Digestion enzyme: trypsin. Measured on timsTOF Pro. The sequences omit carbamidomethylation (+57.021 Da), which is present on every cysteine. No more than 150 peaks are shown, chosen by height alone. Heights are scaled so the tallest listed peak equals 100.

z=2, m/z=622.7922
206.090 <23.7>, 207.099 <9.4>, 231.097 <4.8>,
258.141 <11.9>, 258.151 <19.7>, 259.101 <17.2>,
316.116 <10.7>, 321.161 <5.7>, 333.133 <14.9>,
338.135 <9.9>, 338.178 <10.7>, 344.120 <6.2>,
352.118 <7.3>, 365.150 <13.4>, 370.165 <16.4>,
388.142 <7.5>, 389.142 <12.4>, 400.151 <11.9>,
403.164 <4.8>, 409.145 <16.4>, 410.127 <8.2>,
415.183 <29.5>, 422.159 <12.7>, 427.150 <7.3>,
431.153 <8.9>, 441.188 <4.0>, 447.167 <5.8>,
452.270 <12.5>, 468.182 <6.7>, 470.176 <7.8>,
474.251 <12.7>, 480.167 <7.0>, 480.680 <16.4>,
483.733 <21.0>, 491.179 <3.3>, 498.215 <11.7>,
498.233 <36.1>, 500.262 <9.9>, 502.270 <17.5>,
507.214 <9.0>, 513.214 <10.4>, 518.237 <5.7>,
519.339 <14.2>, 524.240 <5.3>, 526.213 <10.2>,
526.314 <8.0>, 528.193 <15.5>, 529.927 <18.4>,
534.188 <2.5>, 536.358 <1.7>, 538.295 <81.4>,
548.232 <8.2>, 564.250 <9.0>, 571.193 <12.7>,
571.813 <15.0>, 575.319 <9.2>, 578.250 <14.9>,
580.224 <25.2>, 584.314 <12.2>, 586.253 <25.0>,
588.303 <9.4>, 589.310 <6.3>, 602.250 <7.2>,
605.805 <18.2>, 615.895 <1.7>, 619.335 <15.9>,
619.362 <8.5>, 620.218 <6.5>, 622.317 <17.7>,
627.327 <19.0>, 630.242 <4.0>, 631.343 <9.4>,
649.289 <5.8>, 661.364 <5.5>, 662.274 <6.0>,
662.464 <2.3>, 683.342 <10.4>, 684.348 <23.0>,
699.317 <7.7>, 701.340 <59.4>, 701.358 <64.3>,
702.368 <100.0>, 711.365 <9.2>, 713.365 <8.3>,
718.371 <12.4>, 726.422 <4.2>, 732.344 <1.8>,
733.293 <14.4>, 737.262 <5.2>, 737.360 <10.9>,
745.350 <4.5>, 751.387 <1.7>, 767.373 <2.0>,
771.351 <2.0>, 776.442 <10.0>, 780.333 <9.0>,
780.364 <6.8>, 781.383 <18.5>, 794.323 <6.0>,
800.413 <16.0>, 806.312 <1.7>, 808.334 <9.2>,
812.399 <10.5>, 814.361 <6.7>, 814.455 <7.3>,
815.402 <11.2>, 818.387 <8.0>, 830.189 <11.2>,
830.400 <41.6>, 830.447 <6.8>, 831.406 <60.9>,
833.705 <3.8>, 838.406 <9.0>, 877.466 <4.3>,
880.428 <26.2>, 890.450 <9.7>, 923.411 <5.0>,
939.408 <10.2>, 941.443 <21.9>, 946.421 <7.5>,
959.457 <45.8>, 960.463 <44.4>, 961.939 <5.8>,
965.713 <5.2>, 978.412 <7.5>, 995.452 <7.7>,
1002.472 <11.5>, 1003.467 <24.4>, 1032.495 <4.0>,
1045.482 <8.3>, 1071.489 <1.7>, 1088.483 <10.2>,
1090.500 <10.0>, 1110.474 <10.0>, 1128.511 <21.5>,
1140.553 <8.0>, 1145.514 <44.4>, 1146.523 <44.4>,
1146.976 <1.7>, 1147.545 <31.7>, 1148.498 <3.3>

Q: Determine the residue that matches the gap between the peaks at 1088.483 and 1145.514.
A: Here the gap is 57.031, a match for glycine (G) with its residue mass of 57.021.

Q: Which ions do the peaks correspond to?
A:
ion	m/z
y2 +YR	338.178
y4 +SL	538.295
y5 +Y	701.358
y6 +E	830.400
y7 +E	959.457
y8 +E	1088.483
y9 +G	1145.514
b4	415.183
b7 +EYS	794.323
y5-H2O	683.342
y5-NH3	684.348
y6-H2O	812.399
y7-H2O	941.443
y9-H2O²⁺	564.250
b5-H2O	526.213
a3	258.141
y7 isotope	960.463
y9 isotope	1146.523

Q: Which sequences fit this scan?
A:
1. VGEEEYSLYR, probability 0.99